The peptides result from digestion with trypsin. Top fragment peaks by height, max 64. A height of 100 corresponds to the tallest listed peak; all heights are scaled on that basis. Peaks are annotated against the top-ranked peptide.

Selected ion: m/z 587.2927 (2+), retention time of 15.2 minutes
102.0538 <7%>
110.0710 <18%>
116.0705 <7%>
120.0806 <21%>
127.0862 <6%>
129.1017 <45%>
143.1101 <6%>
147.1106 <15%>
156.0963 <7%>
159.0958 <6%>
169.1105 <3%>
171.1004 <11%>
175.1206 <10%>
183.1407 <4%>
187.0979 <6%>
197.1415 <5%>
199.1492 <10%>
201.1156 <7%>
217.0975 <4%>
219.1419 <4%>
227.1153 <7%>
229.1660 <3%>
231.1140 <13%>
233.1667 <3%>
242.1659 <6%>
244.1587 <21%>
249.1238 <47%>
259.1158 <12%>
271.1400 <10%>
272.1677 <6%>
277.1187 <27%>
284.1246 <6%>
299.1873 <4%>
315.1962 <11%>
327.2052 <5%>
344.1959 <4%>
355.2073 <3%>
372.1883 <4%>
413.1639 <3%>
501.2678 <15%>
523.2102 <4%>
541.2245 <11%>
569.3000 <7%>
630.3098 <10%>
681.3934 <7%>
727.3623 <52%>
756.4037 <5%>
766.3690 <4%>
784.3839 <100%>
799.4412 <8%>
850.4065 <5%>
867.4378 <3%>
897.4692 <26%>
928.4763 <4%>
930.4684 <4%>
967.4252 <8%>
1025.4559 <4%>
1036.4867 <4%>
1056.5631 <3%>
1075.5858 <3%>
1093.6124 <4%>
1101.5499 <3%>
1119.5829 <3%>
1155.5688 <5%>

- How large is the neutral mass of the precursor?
  1172.571 Da, from (m/z − 1.00728) × 2.

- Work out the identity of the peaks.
  147.1106 y1; 501.2678 y5; 630.3098 y6; 727.3623 y7; 784.3839 y8; 897.4692 y9; 277.1187 b2; 129.1017 y1-H2O; 766.3690 y8-H2O; 372.1883 b3-H2O; 102.0538 a1; 249.1238 a2; 284.1246 internal GPE; 413.1639 internal PEGE; 120.0806 imm F

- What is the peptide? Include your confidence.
  EFIGPEGEAPK
How sure: 99%
Alternative assignments: none found

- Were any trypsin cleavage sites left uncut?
  None were missed.

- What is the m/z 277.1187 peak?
  mz=277.1187; ion=b2; description=the first 2 residues (EF), charge 1+